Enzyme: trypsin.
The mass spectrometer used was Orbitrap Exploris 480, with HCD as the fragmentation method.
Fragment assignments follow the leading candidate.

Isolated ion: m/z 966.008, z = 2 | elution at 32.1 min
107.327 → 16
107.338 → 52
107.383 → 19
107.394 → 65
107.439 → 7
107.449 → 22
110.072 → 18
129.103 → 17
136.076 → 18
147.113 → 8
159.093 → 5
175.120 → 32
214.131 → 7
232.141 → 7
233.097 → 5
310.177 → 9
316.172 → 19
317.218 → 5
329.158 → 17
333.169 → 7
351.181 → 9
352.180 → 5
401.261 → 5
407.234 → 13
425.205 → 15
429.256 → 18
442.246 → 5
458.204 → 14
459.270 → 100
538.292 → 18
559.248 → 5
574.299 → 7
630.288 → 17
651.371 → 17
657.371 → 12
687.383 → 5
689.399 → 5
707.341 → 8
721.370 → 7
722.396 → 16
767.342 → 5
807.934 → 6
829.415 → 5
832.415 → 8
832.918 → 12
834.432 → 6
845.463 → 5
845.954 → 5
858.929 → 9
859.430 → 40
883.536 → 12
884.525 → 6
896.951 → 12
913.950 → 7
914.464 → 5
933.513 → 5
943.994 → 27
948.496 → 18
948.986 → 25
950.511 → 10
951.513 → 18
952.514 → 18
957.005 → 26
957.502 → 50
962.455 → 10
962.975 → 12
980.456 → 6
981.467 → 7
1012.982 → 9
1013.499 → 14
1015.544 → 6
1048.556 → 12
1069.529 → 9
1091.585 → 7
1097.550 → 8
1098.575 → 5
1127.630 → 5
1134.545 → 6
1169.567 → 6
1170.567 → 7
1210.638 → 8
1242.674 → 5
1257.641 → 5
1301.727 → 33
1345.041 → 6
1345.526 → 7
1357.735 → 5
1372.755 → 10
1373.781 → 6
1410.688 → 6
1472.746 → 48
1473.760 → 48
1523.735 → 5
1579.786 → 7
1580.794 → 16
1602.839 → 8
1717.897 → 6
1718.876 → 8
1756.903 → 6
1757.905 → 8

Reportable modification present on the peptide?
None to report.

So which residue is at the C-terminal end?
Arginine, symbol R.

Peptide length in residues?
Number of residues: 18.

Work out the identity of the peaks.
175.120 = y1+ +R | 459.270 = y4+ +NAV | 574.299 = y5+ +D | 721.370 = y6+ +F | 834.432 = y7+ +I | 933.513 = y8+ +V | 1091.585 = y10+ +GT | 1301.727 = y12+ +PL | 651.371 = y12++ | 1372.755 = y13+ +A | 1602.839 = y15+ +ET | 1717.897 = y16+ +D | 859.430 = y16++ | 214.131 = b2+ +GR | 329.158 = b3+ +D | 458.204 = b4+ +E | 559.248 = b5+ +T | 630.288 = b6+ +A | 1097.550 = b11+ | 1210.638 = b12+ +I | 1357.735 = b13+ +F | 1472.746 = b14+ +D | 829.415 = b16++ +NA | 1756.903 = b17+ +V | 442.246 = y4-NH3+ | 981.467 = b10-NH3+ | 957.005 = precursor-H2O++ | 957.502 = precursor-NH3++ | 1473.760 = b14+ M+1 | 1757.905 = b17+ M+1

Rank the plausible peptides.
GRDETAPLGTVIFDNAVR
Assignment confidence: high
Next best: none

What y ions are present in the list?
y1, y4, y5, y6, y7, y8, y10, y12, y13, y15 and y16.

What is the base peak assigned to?
It is y4+ at m/z 459.270: the last 4 residues (NAVR), charge 1+.

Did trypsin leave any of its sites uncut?
1, after R2.